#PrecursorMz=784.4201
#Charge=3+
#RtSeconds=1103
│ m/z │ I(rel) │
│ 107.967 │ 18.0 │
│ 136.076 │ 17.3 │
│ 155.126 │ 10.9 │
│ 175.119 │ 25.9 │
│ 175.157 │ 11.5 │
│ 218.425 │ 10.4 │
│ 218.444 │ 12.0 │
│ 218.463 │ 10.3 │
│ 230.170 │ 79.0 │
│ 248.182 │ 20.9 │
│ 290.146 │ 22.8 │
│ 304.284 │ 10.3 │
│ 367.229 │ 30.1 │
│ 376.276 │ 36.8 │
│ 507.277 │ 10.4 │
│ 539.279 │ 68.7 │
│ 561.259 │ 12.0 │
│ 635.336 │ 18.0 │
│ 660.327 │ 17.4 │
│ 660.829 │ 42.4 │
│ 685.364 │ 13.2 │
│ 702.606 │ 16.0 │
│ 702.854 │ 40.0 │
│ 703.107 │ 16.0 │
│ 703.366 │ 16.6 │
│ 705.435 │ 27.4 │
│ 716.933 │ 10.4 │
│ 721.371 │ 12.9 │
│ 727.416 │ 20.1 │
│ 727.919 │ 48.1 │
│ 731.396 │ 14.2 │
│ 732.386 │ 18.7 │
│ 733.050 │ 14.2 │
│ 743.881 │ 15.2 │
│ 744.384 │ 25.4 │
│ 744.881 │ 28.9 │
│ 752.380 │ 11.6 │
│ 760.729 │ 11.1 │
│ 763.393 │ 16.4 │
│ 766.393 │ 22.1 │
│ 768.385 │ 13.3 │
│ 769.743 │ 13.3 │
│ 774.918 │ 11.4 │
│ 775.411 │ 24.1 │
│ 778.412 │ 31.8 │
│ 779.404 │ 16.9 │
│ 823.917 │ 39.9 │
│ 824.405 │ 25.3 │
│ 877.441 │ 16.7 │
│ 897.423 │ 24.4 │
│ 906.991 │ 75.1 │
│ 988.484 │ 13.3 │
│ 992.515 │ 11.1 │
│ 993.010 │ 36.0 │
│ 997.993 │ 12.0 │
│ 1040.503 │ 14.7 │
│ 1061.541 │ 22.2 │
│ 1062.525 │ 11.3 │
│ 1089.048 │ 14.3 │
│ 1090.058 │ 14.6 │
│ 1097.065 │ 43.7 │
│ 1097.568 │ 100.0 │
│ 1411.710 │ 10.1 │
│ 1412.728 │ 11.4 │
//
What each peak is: no assignments
Call: none found

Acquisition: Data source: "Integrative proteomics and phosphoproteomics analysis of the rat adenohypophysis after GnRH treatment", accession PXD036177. Sample: Rattus norvegicus. Sample conditions: material: adenohypophysis; multiplexed conditions: negative control and GnRH (gonadorelin) treated. Digestion: trypsin. Recorded with HCD fragmentation (instrument: Q Exactive HF).